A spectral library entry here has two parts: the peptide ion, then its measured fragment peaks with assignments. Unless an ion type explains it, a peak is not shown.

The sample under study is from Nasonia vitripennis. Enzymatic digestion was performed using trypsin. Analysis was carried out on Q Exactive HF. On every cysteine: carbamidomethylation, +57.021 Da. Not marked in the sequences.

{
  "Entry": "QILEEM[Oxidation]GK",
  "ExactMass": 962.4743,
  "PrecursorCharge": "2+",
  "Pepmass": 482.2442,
  "mz_array": [84.045, 84.081, 86.097, 101.071, 102.055, 129.102, 130.086, 147.112, 204.133, 214.155, 215.138, 224.139, 225.123, 242.149, 243.134, 351.168, 361.672, 473.239, 480.210, 545.252, 591.241, 609.250, 658.340, 722.340],
  "intensity_array": [18, 26, 100, 19, 9, 43, 18, 43, 12, 61, 11, 20, 11, 15, 17, 11, 11, 64, 28, 11, 13, 31, 21, 42],
  "annotation": ["immonium E-H2O", "immonium K-NH3", "immonium L/I", "a1", "immonium E", "y1-H2O", "y1-NH3", "y1", "y2", "a2", "internal LE-CO", "b2-H2O", "b2-NH3", "b2", "internal LE", "y3", "y6++", "parent-H2O++", "y4", "y5-CH4SO", "y5-H2O", "y5", "y6-CH4SO", "y6"]
}
Posterior probability: 99%